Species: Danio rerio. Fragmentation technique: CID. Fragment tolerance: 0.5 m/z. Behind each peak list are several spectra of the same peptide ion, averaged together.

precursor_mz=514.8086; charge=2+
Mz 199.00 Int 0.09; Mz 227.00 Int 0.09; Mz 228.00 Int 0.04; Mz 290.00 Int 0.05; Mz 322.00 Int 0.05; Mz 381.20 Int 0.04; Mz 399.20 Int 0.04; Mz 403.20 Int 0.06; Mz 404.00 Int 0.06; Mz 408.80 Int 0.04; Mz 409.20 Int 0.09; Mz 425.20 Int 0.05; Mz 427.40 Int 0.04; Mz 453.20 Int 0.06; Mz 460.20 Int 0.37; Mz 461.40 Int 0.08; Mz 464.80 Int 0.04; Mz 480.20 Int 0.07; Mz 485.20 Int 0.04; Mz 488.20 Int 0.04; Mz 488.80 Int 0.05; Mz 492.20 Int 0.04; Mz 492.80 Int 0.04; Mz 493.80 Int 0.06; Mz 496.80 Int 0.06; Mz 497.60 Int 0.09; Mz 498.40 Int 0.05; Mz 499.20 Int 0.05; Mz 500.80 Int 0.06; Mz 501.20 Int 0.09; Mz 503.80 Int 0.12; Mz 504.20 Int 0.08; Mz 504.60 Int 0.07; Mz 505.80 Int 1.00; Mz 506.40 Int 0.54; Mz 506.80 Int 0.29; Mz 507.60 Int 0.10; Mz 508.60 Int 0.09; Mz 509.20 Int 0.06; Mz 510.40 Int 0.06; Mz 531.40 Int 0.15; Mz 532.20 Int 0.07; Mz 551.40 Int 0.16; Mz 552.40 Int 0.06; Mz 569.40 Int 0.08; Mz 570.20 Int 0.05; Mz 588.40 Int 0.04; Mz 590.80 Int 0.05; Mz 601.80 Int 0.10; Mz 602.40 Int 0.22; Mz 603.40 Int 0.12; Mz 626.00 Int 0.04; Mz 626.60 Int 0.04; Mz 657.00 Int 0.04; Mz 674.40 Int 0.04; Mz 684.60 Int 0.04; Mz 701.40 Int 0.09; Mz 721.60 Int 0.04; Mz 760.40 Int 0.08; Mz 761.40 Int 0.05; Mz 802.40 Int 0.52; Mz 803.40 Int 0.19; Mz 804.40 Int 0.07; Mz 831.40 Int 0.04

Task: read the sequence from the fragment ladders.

The neutral mass is 1027.603 Da for the 2+ precursor at m/z 514.8086.

y series | from C-terminus | start H2O + H+ (19.018):
y 403.20: +384.18 = a stretch that the mass alone does not identify
y 460.20: +57.00 = G
y 531.40: +71.20 = A
y 602.40: +71.00 = A
y 701.40: +99.00 = V
y 802.40: +101.00 = T
The whole peptide (MH+) lies 226.21 above the last y ion, matching a mass that would fit E + P, or L/I + L/I

b series (read from the N-terminus; start 1.007, a proton):
b2 227.00: +225.99 = a mass that would fit E + P, or L/I + L/I
b4 427.40: +200.40 = a mass that would fit A + E, or C + P, or L/I + S, or T + V
b6 569.40: +142.00 = maybe A + A

Result: (225.99 Da)TVAAG(384.18 Da), incomplete where a mass is shown.

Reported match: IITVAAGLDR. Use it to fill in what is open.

II weighs 226.168, for the gap of 225.99.
LDR weighs 384.212, for the gap of 384.18.
Calculated mass 1027.603 Da; observed 1027.603 Da.

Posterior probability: 0.99
Ion assignments: 505.80 (precursor-H2O++), 802.40 (y8), 460.20 (y4), 602.40 (y6), 803.40 (y8 isotope), 551.40 (b6-H2O), 531.40 (y5), 603.40 (y6 isotope), 701.40 (y7), 199.00 (a2), 409.20 (b4-H2O), 227.00 (b2), 461.40 (y4 isotope), 569.40 (b6), 552.40 (b6-H2O isotope), 403.20 (y3), 427.40 (b4)